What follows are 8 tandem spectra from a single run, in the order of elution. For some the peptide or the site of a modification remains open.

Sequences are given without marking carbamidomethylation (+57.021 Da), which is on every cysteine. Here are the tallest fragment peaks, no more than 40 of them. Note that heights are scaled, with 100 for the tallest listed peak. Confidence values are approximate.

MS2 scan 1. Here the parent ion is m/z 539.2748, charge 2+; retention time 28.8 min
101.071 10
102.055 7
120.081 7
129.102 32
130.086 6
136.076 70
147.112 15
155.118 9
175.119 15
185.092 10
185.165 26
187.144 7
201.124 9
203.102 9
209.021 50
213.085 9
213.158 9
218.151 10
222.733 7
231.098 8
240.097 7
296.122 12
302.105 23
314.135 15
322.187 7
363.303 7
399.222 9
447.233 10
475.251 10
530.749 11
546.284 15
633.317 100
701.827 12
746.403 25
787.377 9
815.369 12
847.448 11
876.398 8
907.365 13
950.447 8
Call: TEITEESLR (prob. 25%); alternatively TETIEESLR (prob. 10%)
The order of two neighbouring residues is in doubt.
Fragment matches (top candidate):
immonium E 102.06
y1 175.12
a2 203.10
b2-H2O 213.09
b2 231.10
y5 633.32
y7 847.45

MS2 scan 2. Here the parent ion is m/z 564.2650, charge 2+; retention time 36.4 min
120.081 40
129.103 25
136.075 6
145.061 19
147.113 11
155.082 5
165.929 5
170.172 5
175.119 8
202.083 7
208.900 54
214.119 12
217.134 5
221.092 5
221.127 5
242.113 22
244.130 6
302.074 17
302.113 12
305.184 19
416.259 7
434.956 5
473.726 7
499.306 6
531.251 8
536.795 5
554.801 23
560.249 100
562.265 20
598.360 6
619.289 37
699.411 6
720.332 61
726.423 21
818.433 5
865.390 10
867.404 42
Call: no confident match

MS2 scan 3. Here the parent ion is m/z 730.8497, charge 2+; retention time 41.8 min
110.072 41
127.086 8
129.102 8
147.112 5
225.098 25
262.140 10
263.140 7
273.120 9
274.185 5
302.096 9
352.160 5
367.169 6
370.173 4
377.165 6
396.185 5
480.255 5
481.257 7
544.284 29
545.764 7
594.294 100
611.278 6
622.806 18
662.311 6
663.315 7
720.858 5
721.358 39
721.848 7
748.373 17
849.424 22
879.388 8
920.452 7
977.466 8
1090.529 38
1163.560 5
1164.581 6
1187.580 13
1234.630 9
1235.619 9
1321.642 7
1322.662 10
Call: no confident match

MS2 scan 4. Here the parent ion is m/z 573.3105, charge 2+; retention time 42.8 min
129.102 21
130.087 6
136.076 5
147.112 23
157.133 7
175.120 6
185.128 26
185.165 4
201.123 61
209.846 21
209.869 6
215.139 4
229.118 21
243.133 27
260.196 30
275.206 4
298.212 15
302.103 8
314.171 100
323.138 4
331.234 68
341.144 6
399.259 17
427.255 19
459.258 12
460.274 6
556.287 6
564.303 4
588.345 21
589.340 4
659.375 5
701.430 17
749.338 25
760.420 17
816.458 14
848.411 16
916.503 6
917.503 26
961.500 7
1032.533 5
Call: IALVTNSGENK (prob. 95%)
Bond coverage: 5 of 10; Source protein: Solute-binding protein family 3/N-terminal domain-containing protein (BSQ49_02325, A0A3S6QMG3); Location: 41-51; Taxon: Liquorilactobacillus hordei
Fragment matches:
y1-H2O 129.10
y1-NH3 130.09
y1 147.11
a2 157.13
b2 185.13
b3 298.21
p-H2O 2+ 564.30
y7 749.34
y8 848.41
y9 961.50
y10 1032.53

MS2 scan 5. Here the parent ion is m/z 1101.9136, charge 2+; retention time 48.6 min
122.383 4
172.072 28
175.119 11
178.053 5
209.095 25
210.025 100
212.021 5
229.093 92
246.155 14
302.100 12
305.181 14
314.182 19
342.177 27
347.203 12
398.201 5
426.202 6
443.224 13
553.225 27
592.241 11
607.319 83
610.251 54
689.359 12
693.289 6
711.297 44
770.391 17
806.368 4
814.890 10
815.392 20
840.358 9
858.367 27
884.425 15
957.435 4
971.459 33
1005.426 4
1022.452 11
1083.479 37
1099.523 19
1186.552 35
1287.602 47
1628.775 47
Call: no confident match

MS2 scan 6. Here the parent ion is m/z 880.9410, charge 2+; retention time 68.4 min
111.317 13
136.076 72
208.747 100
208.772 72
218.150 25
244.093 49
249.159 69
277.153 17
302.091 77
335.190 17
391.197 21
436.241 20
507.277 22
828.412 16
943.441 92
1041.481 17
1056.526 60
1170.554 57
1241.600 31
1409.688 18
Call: no reliable match

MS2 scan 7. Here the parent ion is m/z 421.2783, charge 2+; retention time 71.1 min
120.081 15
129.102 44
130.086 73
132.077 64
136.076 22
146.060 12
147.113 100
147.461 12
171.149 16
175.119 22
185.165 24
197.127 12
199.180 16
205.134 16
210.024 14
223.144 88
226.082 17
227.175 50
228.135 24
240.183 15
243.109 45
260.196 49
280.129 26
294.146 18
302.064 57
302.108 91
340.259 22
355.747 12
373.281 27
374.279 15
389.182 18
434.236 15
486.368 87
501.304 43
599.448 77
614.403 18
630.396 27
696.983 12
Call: NQLLLIK (prob. 95%)
Bond coverage: 5 of 6; Source protein: HTH lacI-type domain-containing protein (BSQ49_05785, A0A3Q8CK92); Location: 135-141; Taxon: Liquorilactobacillus hordei
Fragment matches:
y1-H2O 129.10
y1-NH3 130.09
y1 147.11
b2-NH3 226.08
b2 243.11
y2 260.20
internal-LLL 340.26
y6-NH3 2+ 355.75
y3 373.28
y4 486.37
y5 599.45

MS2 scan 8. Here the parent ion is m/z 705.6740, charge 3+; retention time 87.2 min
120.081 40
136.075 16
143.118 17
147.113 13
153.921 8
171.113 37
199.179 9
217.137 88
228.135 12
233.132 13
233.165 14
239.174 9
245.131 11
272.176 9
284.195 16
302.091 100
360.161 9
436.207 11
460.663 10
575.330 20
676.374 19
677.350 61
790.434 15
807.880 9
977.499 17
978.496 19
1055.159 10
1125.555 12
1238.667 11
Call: MIDVNKFDSM(+15.99)QIGLASSDK (prob. 90%)
Bond coverage: 6 of 18
Fragment matches:
immonium F 120.08
y1 147.11
a2 217.14
b2 245.13
b3 360.16
y4 436.21
y7 677.35
y8 790.43

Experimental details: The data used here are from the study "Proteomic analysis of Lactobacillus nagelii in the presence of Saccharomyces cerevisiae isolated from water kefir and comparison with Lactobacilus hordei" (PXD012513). Cultures TCA-precipitated, acetone washed, urea lysis with glass-bead disruption, DTT reduction, chloroacetamide alkylation, trypsin digestion, C18 desalting; nanoLC C18 120 min gradient on Q Exactive HF, data-dependent HCD, label-free. Experimental condition: organism: Liquorilactobacillus hordei; strain: TMW 1.1822; material: whole culture cells; treatment: none (single culture); time: 10 hour; medium: water kefir medium. Digestion: trypsin. Instrument = Q Exactive HF; fragmentation = HCD.